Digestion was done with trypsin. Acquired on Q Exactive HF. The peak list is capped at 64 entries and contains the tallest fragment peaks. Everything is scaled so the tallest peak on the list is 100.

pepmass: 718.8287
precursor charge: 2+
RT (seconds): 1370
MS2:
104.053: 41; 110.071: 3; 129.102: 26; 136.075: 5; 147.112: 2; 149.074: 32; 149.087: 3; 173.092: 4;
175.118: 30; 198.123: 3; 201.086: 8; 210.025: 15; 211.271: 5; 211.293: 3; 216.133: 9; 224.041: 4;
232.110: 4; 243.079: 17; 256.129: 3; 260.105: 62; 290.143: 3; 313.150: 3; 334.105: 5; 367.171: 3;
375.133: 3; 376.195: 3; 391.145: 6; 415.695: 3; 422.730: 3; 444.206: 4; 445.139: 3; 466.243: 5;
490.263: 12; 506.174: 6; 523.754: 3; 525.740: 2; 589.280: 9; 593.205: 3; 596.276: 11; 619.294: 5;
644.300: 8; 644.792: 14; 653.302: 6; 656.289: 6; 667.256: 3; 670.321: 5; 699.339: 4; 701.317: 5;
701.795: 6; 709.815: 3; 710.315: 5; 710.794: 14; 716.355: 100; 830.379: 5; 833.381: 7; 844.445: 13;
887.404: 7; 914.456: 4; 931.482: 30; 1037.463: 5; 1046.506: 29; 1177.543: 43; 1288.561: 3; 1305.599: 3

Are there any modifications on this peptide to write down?
No reportable modification.

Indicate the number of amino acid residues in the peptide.
Length: 12 residues.

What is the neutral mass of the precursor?
It comes to 1435.643 Da, via (m/z − 1.00728) × 2.

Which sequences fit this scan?
MQMDSKPESLDR (0.99)

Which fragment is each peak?
175.118 is y1, 290.143 is y2, 490.263 is y4, 619.294 is y5, 716.355 is y6, 844.445 is y7, 422.730 is y7++, 931.482 is y8, 466.243 is y8++, 1046.506 is y9, 523.754 is y9++, 1177.543 is y10, 589.280 is y10++, 1305.599 is y11, 653.302 is y11++, 260.105 is b2, 391.145 is b3, 506.174 is b4, 593.205 is b5, 699.339 is y6-NH3, 914.456 is y8-NH3, 1288.561 is y11-NH3, 644.300 is y11-H2O++, 644.792 is y11-NH3++, 243.079 is b2-NH3, 232.110 is a2, 709.815 is precursor-H2O++, 710.315 is precursor-NH3++, 198.123 is int(SK-H2O), 216.133 is int(SK), 334.105 is int(MDS), 375.133 is int(QMD), 104.053 is imm(M)

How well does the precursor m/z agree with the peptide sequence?
The error is -0.5 ppm, given a calculated m/z of 718.8291.